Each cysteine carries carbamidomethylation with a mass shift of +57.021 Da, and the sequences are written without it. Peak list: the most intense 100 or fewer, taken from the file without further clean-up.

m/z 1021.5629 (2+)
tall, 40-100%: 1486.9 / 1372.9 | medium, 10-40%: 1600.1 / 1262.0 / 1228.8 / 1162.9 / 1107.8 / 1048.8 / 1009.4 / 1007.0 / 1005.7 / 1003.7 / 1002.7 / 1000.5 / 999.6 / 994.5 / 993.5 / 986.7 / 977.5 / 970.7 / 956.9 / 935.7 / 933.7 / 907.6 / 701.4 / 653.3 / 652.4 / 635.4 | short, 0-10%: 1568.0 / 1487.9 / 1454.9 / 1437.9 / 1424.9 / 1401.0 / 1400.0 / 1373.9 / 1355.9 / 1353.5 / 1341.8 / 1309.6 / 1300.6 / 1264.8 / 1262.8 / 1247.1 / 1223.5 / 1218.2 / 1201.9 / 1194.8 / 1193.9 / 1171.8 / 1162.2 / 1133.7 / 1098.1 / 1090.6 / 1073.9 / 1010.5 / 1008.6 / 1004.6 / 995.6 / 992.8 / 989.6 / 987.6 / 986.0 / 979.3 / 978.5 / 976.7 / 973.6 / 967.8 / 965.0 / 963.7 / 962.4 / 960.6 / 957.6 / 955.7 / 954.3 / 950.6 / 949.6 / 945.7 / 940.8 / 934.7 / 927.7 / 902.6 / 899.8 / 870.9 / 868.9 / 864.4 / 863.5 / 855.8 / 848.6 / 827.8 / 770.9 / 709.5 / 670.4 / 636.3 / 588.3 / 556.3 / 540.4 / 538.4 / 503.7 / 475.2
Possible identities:
* SGQGILNPLNLSFIIEQAK	almost certain
Mass error: -4.7 ppm
Matched intensity: 39%
Backbone bonds with an ion: 10 of 18
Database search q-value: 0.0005
Protein match: Thiazole synthase (thiG, O31618)
Protein positions: 160-178
Termini: one end was not made by the enzyme
Order not fixed by the main ion series: S1-I5, P8-L9, E16-K19
Explained peaks: 1372.9 (y12); 1486.9 (y13); 935.7 (y8); 1600.1 (y14); 1048.8 (y9); 1107.8 (b11); 701.4 (y6); 1162.9 (y10); 994.5 (b10); 977.5 (b10-NH3); 1355.9 (y12-NH3); 976.7 (b10-H2O); 1194.8 (b12); 1090.6 (b11-NH3); 588.3 (y5); 538.4 (b6-H2O); 670.4 (b7); 1373.9 (y12 iso1); 848.6 (y7); 978.5 (b10-NH3 iso1); 475.2 (y4); 1487.9 (y13 iso1); 1568.0 (b15); 1341.8 (b13); 1454.9 (b14); 1437.9 (b14-NH3); 863.5 (b9-NH3); 995.6 (b10 iso1)

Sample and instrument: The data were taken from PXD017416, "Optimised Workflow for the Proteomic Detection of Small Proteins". The material is from Bacillus subtilis subsp. subtilis str. 168. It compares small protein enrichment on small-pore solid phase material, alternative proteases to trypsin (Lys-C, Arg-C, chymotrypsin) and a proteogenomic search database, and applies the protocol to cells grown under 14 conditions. The protease here was trypsin. Fragmentation | CID. Fragments were measured at unit resolution, so match them within 0.5 m/z.